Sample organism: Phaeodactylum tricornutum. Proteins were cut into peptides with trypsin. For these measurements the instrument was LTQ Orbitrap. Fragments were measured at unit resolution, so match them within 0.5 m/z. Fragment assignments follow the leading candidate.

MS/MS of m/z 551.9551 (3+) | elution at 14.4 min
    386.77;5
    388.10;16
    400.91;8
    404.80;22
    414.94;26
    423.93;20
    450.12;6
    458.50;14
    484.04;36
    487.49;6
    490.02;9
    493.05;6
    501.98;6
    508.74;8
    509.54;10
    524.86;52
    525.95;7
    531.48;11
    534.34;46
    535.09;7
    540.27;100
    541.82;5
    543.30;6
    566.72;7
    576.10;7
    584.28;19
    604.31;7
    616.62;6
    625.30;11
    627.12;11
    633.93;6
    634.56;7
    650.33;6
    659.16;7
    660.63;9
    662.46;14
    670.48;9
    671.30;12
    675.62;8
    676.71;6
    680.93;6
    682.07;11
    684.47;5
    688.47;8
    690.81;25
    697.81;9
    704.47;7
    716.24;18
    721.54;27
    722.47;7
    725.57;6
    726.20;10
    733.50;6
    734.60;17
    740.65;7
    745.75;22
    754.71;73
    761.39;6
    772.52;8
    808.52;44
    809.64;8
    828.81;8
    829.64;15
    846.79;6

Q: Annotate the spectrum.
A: 404.80 = y7^2; 414.94 = b7-H2O^2; 423.93 = b7^2; 487.49 = y4; 509.54 = y13^3; 584.28 = b10^2; 604.31 = b5; 690.81 = b12^2; 721.54 = y6; 722.47 = y6 M+1; 733.50 = b6; 754.71 = b13^2; 808.52 = y7; 809.64 = y7 M+1

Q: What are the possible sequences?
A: QFKAEEISSM[Oxidation]VLQK 99%

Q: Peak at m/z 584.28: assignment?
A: m/z 584.28 is identified as b10^2, representing the first 10 residues (QFKAEEISSM), charge 2+.

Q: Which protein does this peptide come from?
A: Protein heat shock protein Hsp70 (HSP70A, B7FQ84), residues 115 to 128.

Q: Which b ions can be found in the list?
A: b5, b6, b7, b10, b12 and b13.